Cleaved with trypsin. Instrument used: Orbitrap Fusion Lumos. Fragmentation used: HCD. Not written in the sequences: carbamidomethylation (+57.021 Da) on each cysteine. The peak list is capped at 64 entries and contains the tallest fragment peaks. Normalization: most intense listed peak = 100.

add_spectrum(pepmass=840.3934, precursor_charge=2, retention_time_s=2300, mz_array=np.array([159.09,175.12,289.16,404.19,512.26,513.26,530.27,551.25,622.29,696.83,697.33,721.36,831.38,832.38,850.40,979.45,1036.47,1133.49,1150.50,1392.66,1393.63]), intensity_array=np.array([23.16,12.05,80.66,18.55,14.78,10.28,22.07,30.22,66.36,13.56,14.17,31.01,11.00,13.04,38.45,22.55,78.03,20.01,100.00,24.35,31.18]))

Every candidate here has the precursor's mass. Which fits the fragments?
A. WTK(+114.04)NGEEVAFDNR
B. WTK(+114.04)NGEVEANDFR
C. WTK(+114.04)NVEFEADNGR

Candidate A.

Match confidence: almost certain, 99%
Marked peaks: W immonium (159.09); y_1 (175.12); y_2 (289.16); y_3 (404.19); b_3-H2O (512.26); b_3 (530.27); y_4 (551.25); y_5 (622.29); y_11++ (696.83); y_11++ isotope (697.33); y_6 (721.36); precursor-H2O++ (831.38); y_7 (850.40); y_8 (979.45); y_9 (1036.47); y_10-NH3 (1133.49); y_10 (1150.50); y_11 (1392.66)